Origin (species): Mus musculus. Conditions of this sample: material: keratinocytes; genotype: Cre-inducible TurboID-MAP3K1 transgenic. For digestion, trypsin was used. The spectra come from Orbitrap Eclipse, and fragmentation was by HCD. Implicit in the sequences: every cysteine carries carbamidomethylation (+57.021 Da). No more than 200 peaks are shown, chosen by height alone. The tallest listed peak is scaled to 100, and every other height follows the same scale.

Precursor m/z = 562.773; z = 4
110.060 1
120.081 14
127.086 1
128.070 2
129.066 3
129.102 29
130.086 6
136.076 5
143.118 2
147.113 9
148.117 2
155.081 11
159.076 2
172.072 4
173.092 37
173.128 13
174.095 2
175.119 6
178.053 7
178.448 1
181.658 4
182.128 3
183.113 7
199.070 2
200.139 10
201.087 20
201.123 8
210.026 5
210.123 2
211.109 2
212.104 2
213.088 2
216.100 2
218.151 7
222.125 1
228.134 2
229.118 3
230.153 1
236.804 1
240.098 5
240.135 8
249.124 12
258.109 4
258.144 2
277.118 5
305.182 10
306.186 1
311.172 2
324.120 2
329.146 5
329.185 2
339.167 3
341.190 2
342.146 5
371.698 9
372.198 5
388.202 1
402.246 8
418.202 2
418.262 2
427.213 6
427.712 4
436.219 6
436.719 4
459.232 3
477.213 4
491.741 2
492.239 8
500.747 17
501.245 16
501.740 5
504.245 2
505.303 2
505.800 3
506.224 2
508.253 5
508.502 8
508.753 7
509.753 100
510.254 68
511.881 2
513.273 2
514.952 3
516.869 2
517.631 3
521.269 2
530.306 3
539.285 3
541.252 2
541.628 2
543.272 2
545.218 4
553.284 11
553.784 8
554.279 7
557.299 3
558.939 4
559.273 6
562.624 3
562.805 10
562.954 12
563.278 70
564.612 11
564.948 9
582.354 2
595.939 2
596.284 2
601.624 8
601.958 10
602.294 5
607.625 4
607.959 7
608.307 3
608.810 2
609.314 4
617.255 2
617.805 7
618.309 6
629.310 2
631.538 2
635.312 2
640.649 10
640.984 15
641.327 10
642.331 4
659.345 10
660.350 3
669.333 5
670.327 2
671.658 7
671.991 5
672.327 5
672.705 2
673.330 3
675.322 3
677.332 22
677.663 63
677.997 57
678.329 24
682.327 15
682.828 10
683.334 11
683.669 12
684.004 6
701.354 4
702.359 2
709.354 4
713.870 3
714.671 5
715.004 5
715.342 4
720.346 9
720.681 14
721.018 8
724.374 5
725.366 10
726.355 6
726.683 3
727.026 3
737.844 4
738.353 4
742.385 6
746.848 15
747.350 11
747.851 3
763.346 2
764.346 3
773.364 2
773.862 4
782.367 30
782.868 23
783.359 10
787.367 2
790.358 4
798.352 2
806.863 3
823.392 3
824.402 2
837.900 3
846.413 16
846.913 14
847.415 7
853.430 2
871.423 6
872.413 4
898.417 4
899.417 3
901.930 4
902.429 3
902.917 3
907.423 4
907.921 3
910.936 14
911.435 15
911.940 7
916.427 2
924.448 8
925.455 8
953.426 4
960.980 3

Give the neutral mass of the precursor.
The value is 2247.063 Da, the product of (m/z − 1.00728) and 4.

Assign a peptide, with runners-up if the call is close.
1. AEQVEKAEEENRSENSLSAK	0.99

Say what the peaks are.
147.113: y1+, 218.151: y2+, 305.182: y3+, 418.262: y4+, 505.303: y5+, 553.284: y10++, 617.805: y11++, 682.327: y12++, 746.848: y13++, 782.367: y14++, 846.413: y15++, 564.612: y15+++, 910.936: y16++, 607.625: y16+++, 640.649: y17+++, 726.355: y19+++, 201.087: b2+, 329.146: b3+, 129.102: y1-H2O+, 130.086: y1-NH3+, 200.139: y2-H2O+, 201.123: y2-NH3+, 737.844: y13-H2O++, 773.364: y14-H2O++, 837.900: y15-NH3++, 901.930: y16-H2O++, 806.863: b14-NH3++, 173.092: a2+, 311.172: int EKA-H2O, 329.185: int EKA, 148.117: y1+ M+1, 174.095: a2+ M+1, 306.186: y3+ M+1, 553.784: y10++ M+1, 564.948: y15+++ M+1, 607.959: y16+++ M+1, 640.984: y17+++ M+1, 682.828: y12++ M+1, 683.334: y12++ M+2, 726.683: y19+++ M+1, 738.353: y13-H2O++ M+1, 747.350: y13++ M+1, 747.851: y13++ M+2, 773.862: y14-H2O++ M+1, 782.868: y14++ M+1, 846.913: y15++ M+1, 847.415: y15++ M+2, 902.429: y16-H2O++ M+1, 911.435: y16++ M+1, 911.940: y16++ M+2
Another precursor seems to contribute: SITNTTVCTK (2+, m/z 562.78): 608.307: y5+, 618.309: b6+, 709.354: y6+, 924.448: y8+